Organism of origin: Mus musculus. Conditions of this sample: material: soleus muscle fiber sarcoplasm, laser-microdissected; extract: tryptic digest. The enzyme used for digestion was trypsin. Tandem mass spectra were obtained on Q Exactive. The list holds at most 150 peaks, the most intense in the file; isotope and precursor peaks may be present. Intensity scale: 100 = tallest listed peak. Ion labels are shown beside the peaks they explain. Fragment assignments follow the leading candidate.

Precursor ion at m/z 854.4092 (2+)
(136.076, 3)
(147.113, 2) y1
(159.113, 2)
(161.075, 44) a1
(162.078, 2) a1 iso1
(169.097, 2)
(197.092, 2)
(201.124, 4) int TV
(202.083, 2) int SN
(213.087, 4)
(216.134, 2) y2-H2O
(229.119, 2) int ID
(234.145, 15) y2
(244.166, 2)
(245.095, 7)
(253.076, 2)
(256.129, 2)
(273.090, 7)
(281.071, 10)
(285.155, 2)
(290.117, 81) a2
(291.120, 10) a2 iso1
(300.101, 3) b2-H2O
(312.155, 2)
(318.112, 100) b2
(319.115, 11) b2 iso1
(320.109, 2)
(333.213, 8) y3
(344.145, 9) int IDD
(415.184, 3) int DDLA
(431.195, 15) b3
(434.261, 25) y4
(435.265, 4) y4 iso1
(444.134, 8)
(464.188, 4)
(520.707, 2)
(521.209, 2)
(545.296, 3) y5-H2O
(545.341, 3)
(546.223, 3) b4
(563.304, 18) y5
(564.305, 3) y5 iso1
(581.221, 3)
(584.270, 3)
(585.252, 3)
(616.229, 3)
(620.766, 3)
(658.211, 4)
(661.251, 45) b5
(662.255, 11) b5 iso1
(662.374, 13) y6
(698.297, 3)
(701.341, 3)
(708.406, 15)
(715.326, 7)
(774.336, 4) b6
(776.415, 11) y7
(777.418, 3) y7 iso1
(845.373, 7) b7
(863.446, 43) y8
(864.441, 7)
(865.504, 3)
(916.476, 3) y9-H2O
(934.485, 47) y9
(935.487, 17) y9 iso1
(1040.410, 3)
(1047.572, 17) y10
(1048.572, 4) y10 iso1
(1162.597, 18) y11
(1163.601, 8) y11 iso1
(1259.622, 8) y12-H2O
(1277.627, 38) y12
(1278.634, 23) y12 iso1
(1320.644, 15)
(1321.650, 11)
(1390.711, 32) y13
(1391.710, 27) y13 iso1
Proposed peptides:
#1 [Carbamidomethyl]-MEIDDLASNVETVSK - leaning
Neutral mass: 1706.804 Da